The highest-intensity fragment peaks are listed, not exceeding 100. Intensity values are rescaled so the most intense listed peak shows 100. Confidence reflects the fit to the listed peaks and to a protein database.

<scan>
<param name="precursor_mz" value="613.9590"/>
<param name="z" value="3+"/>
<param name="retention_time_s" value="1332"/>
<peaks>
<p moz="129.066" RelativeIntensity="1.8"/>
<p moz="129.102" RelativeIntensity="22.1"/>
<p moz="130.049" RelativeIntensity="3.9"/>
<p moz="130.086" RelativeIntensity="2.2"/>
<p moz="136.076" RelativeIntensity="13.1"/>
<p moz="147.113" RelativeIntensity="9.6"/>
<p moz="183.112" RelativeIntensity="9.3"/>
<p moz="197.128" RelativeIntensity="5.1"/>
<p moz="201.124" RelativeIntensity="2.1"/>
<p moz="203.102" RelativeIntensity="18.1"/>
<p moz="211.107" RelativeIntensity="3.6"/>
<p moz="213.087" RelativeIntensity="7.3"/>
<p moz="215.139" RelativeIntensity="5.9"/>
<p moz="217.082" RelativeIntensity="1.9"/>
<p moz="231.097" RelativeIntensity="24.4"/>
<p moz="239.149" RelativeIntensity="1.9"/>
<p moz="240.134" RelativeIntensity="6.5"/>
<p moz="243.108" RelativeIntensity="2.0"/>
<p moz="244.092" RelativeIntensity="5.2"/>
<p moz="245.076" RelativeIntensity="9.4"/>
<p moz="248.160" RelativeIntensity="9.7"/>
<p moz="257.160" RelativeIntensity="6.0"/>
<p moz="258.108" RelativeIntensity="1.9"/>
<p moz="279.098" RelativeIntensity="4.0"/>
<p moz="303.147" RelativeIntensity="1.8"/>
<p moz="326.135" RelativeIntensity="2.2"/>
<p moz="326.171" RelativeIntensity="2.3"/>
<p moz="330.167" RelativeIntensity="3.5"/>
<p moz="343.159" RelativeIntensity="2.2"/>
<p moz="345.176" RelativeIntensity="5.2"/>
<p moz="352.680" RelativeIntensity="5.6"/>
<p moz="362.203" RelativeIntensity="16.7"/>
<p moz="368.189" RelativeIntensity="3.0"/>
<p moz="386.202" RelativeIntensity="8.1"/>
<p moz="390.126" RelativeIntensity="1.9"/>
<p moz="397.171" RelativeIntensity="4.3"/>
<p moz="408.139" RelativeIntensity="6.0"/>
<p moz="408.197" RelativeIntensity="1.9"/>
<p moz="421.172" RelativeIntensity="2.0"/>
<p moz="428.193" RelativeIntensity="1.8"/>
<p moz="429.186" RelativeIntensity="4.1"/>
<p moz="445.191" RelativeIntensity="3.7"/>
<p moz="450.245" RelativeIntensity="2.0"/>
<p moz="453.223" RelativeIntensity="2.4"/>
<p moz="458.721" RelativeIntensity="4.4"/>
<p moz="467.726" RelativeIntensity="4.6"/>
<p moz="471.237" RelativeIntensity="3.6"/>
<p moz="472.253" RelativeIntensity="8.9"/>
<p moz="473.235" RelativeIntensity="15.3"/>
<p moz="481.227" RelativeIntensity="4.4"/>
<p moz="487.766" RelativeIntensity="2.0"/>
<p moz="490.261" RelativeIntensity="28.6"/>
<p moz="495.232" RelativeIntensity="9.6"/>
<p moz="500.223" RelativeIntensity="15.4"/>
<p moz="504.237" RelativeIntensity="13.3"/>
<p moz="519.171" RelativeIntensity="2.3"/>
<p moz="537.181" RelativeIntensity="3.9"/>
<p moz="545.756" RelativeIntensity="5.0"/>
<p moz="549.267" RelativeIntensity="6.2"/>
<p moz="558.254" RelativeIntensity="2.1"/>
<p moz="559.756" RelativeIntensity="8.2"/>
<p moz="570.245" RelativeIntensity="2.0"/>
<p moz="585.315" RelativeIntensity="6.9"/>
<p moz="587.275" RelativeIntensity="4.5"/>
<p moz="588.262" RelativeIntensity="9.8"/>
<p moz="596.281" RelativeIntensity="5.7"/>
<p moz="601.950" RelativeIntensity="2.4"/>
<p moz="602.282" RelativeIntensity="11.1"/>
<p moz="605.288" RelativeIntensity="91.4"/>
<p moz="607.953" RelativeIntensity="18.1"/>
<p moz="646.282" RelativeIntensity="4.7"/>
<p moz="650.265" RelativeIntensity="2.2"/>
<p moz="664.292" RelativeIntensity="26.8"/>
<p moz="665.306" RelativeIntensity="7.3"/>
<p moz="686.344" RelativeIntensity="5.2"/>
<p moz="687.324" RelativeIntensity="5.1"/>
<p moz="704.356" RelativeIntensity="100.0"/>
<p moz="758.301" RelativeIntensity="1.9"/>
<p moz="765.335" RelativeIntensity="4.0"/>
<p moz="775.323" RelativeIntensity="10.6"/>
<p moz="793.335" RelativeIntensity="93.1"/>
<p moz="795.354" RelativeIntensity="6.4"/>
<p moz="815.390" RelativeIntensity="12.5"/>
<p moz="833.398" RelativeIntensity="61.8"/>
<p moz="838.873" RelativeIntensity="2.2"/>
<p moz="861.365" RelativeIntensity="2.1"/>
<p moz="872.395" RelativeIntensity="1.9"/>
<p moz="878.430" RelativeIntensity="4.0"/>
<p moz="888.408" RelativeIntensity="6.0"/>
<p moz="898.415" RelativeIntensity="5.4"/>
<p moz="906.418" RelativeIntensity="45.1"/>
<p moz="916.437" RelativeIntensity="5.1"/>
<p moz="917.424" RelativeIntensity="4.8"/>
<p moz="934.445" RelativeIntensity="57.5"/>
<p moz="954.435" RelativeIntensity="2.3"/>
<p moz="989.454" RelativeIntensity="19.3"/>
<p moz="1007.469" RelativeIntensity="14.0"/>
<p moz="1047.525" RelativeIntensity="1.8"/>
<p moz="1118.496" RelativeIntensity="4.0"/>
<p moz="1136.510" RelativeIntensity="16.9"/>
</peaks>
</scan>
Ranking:
1. KQEYDELTEVDQNTK 0.99
Precursor mass error: +1.0 ppm; Order taken from the database: K1-Q2
Assigned peaks:
129.102 → y(1)-H2O
130.086 → y(1)-NH3
136.076 → immonium Y
147.113 → y(1)
197.128 → int(LT-H2O)
203.102 → int(TE-CO)
213.087 → int(TE-H2O)
215.139 → int(LT)
217.082 → int(DE-CO)
231.097 → int(TE)
239.149 → b(2)-H2O
240.134 → b(2)-NH3
243.108 → int(QN)
244.092 → int(DQ)
245.076 → int(DE)
248.160 → y(2)
257.160 → b(2)
258.108 → int(QE)
279.098 → int(YD)
303.147 → y(5)^2
330.167 → int(TEV)
343.159 → int(VDQ)
345.176 → y(3)-NH3
352.680 → y(6)^2
362.203 → y(3)
368.189 → b(3)-H2O
386.202 → b(3)
390.126 → int(EYD-H2O)
397.171 → b(6)^2
408.139 → int(EYD)
408.197 → y(7)-H2O^2
421.172 → int(QEY)
445.191 → int(TEVD)
458.721 → y(8)-H2O^2
467.726 → y(8)^2
472.253 → y(4)-H2O
473.235 → y(4)-NH3
490.261 → y(4)
495.232 → b(8)-H2O^2
504.237 → b(8)^2
537.181 → int(EYDE)
549.267 → b(4)
559.756 → b(9)-H2O^2
587.275 → y(5)-H2O
588.262 → y(5)-NH3
605.288 → y(5)
607.953 → parent-H2O^3
646.282 → b(5)-H2O
664.292 → b(5)
686.344 → y(6)-H2O
687.324 → y(6)-NH3
704.356 → y(6)
765.335 → a(6)
775.323 → b(6)-H2O
793.335 → b(6)
815.390 → y(7)-H2O
833.398 → y(7)
838.873 → b(14)-NH3^2
878.430 → a(7)
888.408 → b(7)-H2O
906.418 → b(7)
916.437 → y(8)-H2O
917.424 → y(8)-NH3
934.445 → y(8)
989.454 → b(8)-H2O
1007.469 → b(8)
1047.525 → y(9)
1118.496 → b(9)-H2O
1136.510 → b(9)

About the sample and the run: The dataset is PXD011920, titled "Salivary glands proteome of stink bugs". Recorded for this sample: material: salivary glands (mature females); extract: soluble protein, trypsin digest. Protease used: trypsin. The instrument used was Q Exactive Plus.